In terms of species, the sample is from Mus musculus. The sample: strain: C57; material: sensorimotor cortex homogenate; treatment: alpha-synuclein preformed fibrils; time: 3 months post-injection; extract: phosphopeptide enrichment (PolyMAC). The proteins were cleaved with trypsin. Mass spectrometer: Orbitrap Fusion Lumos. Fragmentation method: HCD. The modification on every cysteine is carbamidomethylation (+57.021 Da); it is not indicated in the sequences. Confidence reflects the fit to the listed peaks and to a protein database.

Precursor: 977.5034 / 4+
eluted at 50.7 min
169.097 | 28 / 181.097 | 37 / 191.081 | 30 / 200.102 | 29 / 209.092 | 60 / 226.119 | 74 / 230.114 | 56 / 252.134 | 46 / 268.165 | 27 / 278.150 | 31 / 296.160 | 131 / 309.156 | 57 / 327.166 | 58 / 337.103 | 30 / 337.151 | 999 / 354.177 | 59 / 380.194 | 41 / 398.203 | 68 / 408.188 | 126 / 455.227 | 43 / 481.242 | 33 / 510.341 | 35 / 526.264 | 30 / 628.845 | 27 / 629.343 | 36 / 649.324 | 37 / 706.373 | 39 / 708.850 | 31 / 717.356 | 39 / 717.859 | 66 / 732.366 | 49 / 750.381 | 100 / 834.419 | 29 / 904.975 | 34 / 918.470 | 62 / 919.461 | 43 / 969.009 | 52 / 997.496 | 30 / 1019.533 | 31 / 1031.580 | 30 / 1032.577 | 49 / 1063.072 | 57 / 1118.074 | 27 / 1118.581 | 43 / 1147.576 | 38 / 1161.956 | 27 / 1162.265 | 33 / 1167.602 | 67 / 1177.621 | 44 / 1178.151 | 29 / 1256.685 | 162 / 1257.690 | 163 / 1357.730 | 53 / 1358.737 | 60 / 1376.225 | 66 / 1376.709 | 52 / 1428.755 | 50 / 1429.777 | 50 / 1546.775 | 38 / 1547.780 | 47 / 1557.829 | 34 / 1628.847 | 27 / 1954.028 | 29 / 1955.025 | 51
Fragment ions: 510.34 = y4, 1031.58 = y8, 1256.69 = y10, 628.85 = y10^2, 1357.73 = y11, 1428.76 = y12, 1954.03 = y17, 209.09 = b2, 337.15 = b3, 408.19 = b4, 706.37 = y12-NH3^2, 969.01 = y17-NH3^2, 1118.07 = y20-NH3^2, 191.08 = b2-H2O, 181.10 = a2, 309.16 = a3, 380.19 = a4, 169.10 = internal AP, 200.10 = internal QA, 226.12 = internal PQ, 230.11 = internal QT, 268.17 = internal GLP, 278.15 = internal PPT-H2O, 296.16 = internal PPT, 327.17 = internal TPQ, 354.18 = internal PQQ, 398.20 = internal QTPA, 455.23 = internal TPQQ, 526.26 = internal PTQAQ, 629.34 = y10^2+i, 1118.58 = y20-NH3^2+i, 1257.69 = y10+i, 1358.74 = y11+i, 1955.03 = y17+i
Assignment: (pyro)-QPQAPPTPQQTPATQTQGLPTQAQATPQHQQQHLLK
Probability correct: 90%
Modifications: cyclisation to pyroglutamate on the N-terminus
Error: +1.8 ppm
Backbone bonds with an ion: 9 of 35
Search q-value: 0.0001
Species: Mus musculus
Neutral mass: 3905.984 Da
Stretches of unproven order: Q1-P2, P5-L19, P20-Q24, P27-Q28, H29-Q32, H33-K36